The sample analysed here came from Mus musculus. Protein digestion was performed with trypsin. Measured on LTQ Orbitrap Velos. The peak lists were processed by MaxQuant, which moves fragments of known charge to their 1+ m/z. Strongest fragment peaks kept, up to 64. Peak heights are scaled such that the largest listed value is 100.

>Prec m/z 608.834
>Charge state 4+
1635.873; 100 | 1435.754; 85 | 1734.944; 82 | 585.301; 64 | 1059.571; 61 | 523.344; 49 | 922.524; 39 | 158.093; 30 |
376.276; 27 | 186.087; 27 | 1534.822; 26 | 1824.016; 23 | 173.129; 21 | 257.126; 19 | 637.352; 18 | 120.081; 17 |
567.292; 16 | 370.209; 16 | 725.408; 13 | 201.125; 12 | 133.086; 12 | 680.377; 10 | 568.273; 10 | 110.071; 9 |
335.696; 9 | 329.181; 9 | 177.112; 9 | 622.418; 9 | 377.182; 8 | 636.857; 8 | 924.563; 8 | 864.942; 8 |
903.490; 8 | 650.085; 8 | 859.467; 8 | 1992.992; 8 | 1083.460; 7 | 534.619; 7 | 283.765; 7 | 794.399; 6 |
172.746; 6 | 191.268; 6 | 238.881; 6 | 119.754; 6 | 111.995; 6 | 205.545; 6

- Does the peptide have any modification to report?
  Yes. To be listed: a TMT 6/10/11-plex tag on K20.

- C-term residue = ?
  That is lysine (K).

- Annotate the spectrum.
  y1 +K[TMT6plex] = 376.28, y2 +F = 523.34, y3 +V = 622.42, y6 +GDQ = 922.52, y7 +H = 1059.57, y9 2+ +NV = 636.86, y10 +Y = 1435.75, y11 +V = 1534.82, y12 +T = 1635.87, y13 +V = 1734.94, b2 +NA = 186.09, b3 +A = 257.13, b4 +L = 370.21, b6 +NT = 585.30, y13-NH3 2+ = 859.47, b6-H2O = 567.29, b6-NH3 = 568.27, b7-H2O = 680.38, a2 = 158.09, int VT-CO = 173.13, int VT = 201.13, int LNT = 329.18, int VYN = 377.18, imm H = 110.07, imm F = 120.08

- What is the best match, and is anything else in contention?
  NAALNTIVTVYNVHGDQVFK[TMT6plex]
Match probability: 99%
Alternatives: none found

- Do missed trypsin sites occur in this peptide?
  Count: 0.

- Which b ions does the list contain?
  b2, b3, b4 and b6.

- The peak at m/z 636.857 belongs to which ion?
  m/z 636.857 is labelled y9 2+, which refers to the last 9 residues (NVHGDQVFK), charge 2+.

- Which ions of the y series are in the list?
  y1, y2, y3, y6, y7, y9, y10, y11, y12 and y13.